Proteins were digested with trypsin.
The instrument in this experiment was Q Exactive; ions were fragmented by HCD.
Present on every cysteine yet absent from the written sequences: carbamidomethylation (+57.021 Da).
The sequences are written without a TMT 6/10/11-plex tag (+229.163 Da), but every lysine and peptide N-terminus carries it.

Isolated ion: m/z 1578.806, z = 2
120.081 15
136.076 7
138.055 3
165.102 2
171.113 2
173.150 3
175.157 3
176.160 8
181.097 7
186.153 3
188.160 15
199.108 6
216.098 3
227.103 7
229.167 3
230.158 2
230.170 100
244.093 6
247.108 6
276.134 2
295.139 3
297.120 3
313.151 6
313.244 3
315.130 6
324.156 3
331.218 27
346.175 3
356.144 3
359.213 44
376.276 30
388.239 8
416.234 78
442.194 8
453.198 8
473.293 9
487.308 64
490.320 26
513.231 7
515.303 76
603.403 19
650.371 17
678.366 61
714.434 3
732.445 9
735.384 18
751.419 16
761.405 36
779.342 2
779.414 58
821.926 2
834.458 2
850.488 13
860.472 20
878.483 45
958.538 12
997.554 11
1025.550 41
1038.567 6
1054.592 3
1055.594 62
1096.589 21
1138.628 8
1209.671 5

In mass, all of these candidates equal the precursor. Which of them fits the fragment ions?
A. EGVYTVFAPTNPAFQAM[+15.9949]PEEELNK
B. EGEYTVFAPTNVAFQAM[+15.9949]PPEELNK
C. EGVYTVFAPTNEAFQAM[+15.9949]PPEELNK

Answer: C (EGVYTVFAPTNEAFQAM[+15.9949]PPEELNK).

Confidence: high, 99%
Peak identities:
* 376.276 = y(1)
* 490.320 = y(2)
* 603.403 = y(3)
* 732.445 = y(4)
* 958.538 = y(6)
* 1055.594 = y(7)
* 359.213 = b(1)
* 416.234 = b(2)
* 515.303 = b(3)
* 678.366 = b(4)
* 779.414 = b(5)
* 878.483 = b(6)
* 1025.550 = b(7)
* 1096.589 = b(8)
* 473.293 = y(2)-17
* 714.434 = y(4)-18
* 1038.567 = y(7)-17
* 1138.628 = y(8)-64
* 1209.671 = y(9)-64
* 761.405 = b(5)-18
* 860.472 = b(6)-18
* 331.218 = a(1)
* 388.239 = a(2)
* 487.308 = a(3)
* 650.371 = a(4)
* 751.419 = a(5)
* 850.488 = a(6)
* 997.554 = a(7)
* 171.113 = int. PT-28
* 181.097 = int. PT-18
* 199.108 = int. PT
* 216.098 = int. TN
* 227.103 = int. PE
* 244.093 = int. NE
* 276.134 = int. FQ
* 295.139 = int. PTN-18
* 297.120 = int. NEA-18
* 313.151 = int. PTN
* 315.130 = int. NEA
* 324.156 = int. PPE
* 356.144 = int. PEE
* 442.194 = int. PTNE
* 453.198 = int. PPEE
* 513.231 = int. PTNEA
* 120.081 = imm F
* 136.076 = imm Y
* 230.170 = cleaved tag